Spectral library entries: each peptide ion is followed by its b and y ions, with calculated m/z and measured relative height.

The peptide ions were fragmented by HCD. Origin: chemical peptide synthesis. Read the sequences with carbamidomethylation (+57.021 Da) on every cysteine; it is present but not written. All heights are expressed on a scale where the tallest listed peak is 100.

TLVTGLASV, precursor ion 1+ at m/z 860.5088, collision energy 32
118.086	2	y(1)
205.118	20	y(2)
215.139	100	b(2)
276.155	22	y(3)
314.207	45	b(3)
389.239	5	y(4)
415.255	25	b(4)
446.261	6	y(5)
472.277	54	b(5)
547.309	23	y(6)
585.361	43	b(6)
646.377	6	y(7)
656.398	26	b(7)
743.430	5	b(8)

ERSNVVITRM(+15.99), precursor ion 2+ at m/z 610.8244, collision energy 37
166.053	22	y(1)
286.151	30	b(2)
322.154	4	y(2)
343.185	9	b(6) 2+
373.183	9	b(3)
423.202	9	y(3)
450.251	4	b(8) 2+
487.226	17	b(4)
528.301	100	b(9) 2+
536.286	22	y(4)
546.303	39	y(9) 2+
586.294	61	b(5)
635.354	30	y(5)
685.363	91	b(6)
734.423	9	y(6)
798.447	74	b(7)
848.466	4	y(7)
899.495	26	b(8)
935.498	17	y(8)

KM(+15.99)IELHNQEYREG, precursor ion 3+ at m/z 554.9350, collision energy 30
384.707	50	b(6) 2+
441.729	50	b(7) 2+
448.199	12	y(7) 2+
505.758	25	b(8) 2+
516.728	50	y(8) 2+
518.264	25	b(4)
524.246	62	y(4)
570.279	25	b(9) 2+
573.270	62	y(9) 2+
631.348	38	b(5)
637.792	25	y(10) 2+
653.289	50	y(5)
694.334	88	y(11) 2+
767.851	100	y(12) 2+
781.348	50	y(6)
895.390	75	y(7)

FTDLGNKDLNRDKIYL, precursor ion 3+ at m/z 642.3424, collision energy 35
132.102	38	y(1)
249.123	53	b(2)
295.165	100	y(2)
364.150	73	b(3)
517.803	12	y(8) 2+
534.256	3	b(5)
536.344	10	y(4)
575.317	5	y(9) 2+
639.364	12	y(10) 2+
695.341	7	b(12) 2+
696.386	12	y(11) 2+
724.896	52	y(12) 2+
759.389	53	b(13) 2+
781.438	30	y(13) 2+
815.931	22	b(14) 2+
838.952	38	y(14) 2+
889.476	28	y(15) 2+
891.421	8	b(8)
897.463	3	b(15) 2+
921.515	13	y(7)
1034.599	23	y(8)
1149.626	32	y(9)
1277.721	10	y(10)
1391.764	5	y(11)
1448.786	8	y(12)

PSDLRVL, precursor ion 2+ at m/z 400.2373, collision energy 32
132.102	7	y(1)
185.092	6	b(2)
231.170	2	y(2)
285.156	5	b(5) 2+
300.119	3	b(3)
387.271	10	y(3)
500.355	98	y(4)
569.304	2	b(5)
615.382	29	y(5)
702.414	100	y(6)

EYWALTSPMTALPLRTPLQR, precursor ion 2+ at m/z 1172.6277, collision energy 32
175.119	78	y(1)
479.193	33	b(3)
513.314	44	y(4)
550.230	56	b(4)
614.362	33	y(5)
663.314	22	b(5)
747.435	44	y(13) 2+
764.361	11	b(6)
790.951	22	y(14) 2+
841.475	11	y(15) 2+
933.535	22	y(17) 2+
1026.575	22	y(18) 2+
1108.106	100	y(19) 2+
1493.862	22	y(13)

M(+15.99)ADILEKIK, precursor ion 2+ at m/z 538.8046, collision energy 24
147.113	39	y(1)
219.080	61	b(2)
260.197	19	y(2)
334.107	51	b(3)
388.292	32	y(3)
429.768	9	y(7) 2+
447.191	30	b(4)
465.287	2	y(8) 2+
517.334	35	y(4)
560.275	15	b(5)
630.419	73	y(5)
689.317	17	b(6)
743.503	52	y(6)
817.412	12	b(7)
858.529	100	y(7)
929.567	21	y(8)
930.496	45	b(8)